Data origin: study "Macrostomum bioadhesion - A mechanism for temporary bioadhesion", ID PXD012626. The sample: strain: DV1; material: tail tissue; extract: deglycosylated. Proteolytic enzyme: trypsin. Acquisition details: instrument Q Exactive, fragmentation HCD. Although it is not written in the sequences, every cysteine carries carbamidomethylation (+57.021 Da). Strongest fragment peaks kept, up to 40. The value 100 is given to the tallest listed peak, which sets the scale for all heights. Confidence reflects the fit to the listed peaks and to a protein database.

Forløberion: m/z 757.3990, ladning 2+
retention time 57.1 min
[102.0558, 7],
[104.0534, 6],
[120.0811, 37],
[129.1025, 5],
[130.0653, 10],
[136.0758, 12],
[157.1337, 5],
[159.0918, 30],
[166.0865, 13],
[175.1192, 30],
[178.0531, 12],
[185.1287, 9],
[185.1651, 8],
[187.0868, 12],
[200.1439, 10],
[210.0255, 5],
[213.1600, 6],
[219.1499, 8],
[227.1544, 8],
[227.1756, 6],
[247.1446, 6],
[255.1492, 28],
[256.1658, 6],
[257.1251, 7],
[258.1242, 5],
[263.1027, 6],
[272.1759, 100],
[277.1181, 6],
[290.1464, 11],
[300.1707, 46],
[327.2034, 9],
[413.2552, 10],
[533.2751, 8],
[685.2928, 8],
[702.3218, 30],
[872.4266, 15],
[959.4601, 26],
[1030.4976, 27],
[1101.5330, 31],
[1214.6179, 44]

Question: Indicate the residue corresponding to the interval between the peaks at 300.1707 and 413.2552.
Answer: Observed 113.0845, residue mass 113.0841, matched to leucine or isoleucine (L/I).

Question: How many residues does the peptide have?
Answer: Peptide length = 13 residues.

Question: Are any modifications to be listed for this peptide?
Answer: Modifications to report: none.

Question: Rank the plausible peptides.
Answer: WILAASGLPWEDR
Certainty: highly likely, 90%

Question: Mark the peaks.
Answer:
mz,ion
102.0558,Imm-E
157.1337,int LA-CO
159.0918,Imm-W
175.1192,y(1)
185.1287,int LA
227.1756,int IL
256.1658,int LAA
272.1759,a(2)
290.1464,y(2)
300.1707,b(2)
413.2552,b(3)
685.2928,y(5)-NH3
702.3218,y(5)
872.4266,y(7)
959.4601,y(8)
1030.4976,y(9)
1101.5330,y(10)
1214.6179,y(11)

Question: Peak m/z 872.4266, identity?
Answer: The peak at m/z 872.4266 is y(7): the last 7 residues (GLPWEDR), charge 1+.

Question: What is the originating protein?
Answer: Uncharacterized protein (BOX15_Mlig020641g1, A0A267F2T8), residues 23 to 35; number of other genes with the same peptide: 2.

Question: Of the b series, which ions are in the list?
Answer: b2 and b3.

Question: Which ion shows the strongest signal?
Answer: The ion observed at m/z 272.1759 is a(2). It represents the first 2 residues (WI), charge 1+, minus CO.